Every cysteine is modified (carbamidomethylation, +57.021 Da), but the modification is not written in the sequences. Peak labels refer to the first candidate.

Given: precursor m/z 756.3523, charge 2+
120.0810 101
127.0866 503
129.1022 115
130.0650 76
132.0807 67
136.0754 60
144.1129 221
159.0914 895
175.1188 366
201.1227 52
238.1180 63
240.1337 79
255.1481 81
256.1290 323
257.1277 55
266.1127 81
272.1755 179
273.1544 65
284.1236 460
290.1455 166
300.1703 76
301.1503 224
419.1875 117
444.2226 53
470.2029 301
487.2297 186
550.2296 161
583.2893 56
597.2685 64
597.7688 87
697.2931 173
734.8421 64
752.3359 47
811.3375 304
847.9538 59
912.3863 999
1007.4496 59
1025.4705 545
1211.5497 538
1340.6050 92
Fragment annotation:
- 175.1188: y1+ +R
- 290.1455: y2+ +D
- 419.1875: y3+ +E
- 550.2296: y4+ +M
- 697.2931: y5+ +F
- 811.3375: y6+ +N
- 912.3863: y7+ +T
- 1025.4705: y8+ +L
- 1211.5497: y9+ +W
- 301.1503: b2+ +[+43.0058]-KE
- 487.2297: b3+ +W
- 597.2685: y9-H2O++
- 597.7688: y9-NH3++
- 284.1236: b2-NH3+
- 470.2029: b3-NH3+
- 583.2893: b4-NH3+
- 144.1129: a1+
- 273.1544: a2+
- 272.1755: internal-WL-CO
- 300.1703: internal-WL
- 120.0810: imm F
- 159.0914: imm W
Suggested sequence: [+43.0058]-KEWLTNFMEDR - 99%
Modifications: carbamylation on the N-terminus
Molecular formula: C66H98N18O21S
Calculated mass: 1510.6875 Da
Mass error: +1.7 ppm
Measured neutral mass: 1510.690 Da
Residues the ladder does not order: K1-E2

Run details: Taxon: Homo sapiens. Protease used: trypsin. How were the ions fragmented? By HCD.